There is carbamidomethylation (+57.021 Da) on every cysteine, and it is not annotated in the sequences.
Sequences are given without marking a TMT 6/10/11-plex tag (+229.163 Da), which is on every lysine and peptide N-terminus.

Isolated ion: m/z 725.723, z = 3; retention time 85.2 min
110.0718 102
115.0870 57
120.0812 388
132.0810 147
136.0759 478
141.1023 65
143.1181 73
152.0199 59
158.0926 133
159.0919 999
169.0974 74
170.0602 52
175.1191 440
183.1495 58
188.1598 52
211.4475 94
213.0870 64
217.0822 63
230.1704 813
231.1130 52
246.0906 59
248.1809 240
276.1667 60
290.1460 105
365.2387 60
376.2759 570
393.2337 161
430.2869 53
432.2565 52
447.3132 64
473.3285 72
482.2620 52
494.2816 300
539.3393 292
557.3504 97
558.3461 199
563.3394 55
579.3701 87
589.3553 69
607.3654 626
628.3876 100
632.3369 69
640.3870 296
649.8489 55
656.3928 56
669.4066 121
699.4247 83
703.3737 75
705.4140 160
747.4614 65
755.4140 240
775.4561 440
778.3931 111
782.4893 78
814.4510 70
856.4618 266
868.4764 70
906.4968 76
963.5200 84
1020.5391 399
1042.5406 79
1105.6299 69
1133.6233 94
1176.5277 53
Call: YTLPAMGGLWTDTYK, 99%
Modified residues: only the fixed ones | Molecular formula: C96[13C]8H157N19[15N]2O27S | Theoretical neutral mass: 2174.1488 Da | Matched intensity: 64% | Bonds covered: 13 of 14 | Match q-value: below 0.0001 | Protein's organism: Synechococcus elongatus | Precursor neutral mass: 2174.147 Da
Fragment annotation: 376.2759 (y1), 539.3393 (y2), 640.3870 (y3), 755.4140 (y4), 856.4618 (y5), 1042.5406 (y6), 393.2337 (b1), 494.2816 (b2), 607.3654 (b3), 775.4561 (b5), 906.4968 (b6), 963.5200 (b7), 1020.5391 (b8), 1133.6233 (b9), 589.3553 (b3-H2O), 365.2387 (a1), 579.3701 (a3), 747.4614 (a5), 1105.6299 (a9), 141.1023 (internal PA-CO), 169.0974 (internal PA), 217.0822 (internal TD), 246.0906 (internal MGG), 136.0759 (immonium Y), 159.0919 (immonium W), 230.1704 (tag ion)
Probably mixed in: VLDAADQDWDLAAEVASR/3 at m/z 725.37, with 175.1191 (y1), 432.2565 (y4), 557.3504 (b3), 628.3876 (b4), 632.3369 (y6), 699.4247 (b5), 703.3737 (y7), 814.4510 (b6)

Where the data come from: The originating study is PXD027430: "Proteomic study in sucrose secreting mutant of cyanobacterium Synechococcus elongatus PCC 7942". Species sampled: Synechococcus elongatus PCC 7942 = FACHB-805. Conditions of this sample: strain: PCC 7942. Digestion was done with trypsin. MS/MS acquired on Q Exactive HF.